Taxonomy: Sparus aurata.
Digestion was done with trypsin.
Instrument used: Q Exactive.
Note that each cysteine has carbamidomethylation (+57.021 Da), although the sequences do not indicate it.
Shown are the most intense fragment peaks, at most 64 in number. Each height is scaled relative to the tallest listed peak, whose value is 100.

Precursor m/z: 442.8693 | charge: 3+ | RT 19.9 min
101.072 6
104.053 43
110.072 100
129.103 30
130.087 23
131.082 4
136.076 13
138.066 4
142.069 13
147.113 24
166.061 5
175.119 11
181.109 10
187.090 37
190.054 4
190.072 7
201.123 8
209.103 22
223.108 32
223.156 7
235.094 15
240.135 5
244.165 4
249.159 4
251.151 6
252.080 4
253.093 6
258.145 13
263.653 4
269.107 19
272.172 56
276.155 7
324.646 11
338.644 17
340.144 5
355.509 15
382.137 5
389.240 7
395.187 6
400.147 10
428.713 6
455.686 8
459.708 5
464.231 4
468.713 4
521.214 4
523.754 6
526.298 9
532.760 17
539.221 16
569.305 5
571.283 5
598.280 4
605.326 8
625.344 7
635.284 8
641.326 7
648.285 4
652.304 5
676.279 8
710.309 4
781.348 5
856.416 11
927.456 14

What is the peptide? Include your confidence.
MMHASQDHLEK - 99%

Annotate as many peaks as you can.
- imm H, 110.072
- imm M, 104.053
- y1-H2O, 129.103
- y1, 147.113
- y1-NH3, 130.087
- internal-HA, 209.103
- internal-MH, 269.107
- y9++, 532.760
- a2, 235.094
- y9+++, 355.509
- y8, 927.456
- y2-H2O, 258.145
- y7, 856.416
- b3, 400.147
- internal-HA-CO, 181.109
- y4, 526.298
- y2, 276.155
- y3, 389.240
- internal-HL-CO, 223.156
- y5, 641.326
- internal-HL, 251.151
- y9-H2O++, 523.754
- y7++, 428.713
- imm Q, 101.072
- internal-DH, 253.093
- internal-MHA, 340.144
- b3-H2O, 382.137
- y4++, 263.653
- y10++, 598.280
- y8++, 464.231